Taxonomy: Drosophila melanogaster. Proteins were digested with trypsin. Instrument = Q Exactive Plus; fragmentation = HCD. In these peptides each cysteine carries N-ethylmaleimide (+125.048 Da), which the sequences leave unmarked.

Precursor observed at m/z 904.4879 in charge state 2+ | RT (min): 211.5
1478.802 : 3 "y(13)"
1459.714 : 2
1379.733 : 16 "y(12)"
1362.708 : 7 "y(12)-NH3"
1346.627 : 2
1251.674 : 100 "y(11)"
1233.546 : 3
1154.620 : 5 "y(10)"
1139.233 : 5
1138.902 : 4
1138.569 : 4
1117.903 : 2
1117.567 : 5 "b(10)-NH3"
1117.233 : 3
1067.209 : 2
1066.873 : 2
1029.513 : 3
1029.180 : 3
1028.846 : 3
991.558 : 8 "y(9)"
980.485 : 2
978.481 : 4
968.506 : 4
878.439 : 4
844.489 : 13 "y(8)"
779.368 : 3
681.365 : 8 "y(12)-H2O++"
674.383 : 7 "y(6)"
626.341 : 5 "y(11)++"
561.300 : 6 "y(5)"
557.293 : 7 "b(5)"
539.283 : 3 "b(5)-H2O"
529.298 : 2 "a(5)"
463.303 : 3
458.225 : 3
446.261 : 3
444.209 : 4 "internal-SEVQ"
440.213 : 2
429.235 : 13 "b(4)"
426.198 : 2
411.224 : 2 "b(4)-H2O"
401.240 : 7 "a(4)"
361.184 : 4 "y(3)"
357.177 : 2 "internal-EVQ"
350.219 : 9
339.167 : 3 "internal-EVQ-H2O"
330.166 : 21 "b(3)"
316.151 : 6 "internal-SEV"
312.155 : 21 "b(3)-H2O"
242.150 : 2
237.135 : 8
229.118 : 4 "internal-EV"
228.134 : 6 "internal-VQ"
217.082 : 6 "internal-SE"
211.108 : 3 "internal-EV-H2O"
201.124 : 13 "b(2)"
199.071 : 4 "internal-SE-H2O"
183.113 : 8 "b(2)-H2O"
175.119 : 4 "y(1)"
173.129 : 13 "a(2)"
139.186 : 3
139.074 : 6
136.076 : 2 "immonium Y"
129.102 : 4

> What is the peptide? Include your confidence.
LSEVQPYFGILSLGER
Confidence: probable

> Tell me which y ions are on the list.
y1, y3, y5, y6, y8, y9, y10, y11, y12 and y13.

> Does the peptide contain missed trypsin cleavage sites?
No.

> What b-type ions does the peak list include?
b2, b3, b4 and b5.

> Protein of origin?
phosphatidylinositol 3-kinase (Pi3K92E, H1ZY88), residues 113 to 128.